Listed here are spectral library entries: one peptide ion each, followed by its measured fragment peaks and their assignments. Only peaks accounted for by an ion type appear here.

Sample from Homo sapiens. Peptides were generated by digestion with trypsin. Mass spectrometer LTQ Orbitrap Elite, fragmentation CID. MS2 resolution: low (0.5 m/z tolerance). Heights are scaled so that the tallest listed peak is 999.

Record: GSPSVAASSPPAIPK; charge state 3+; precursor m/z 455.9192
- (328.99) 128 b4
- (499.08) 133 b6
- (562.95) 999 y12 2+
- (570.11) 122 b7
P(correct): 95%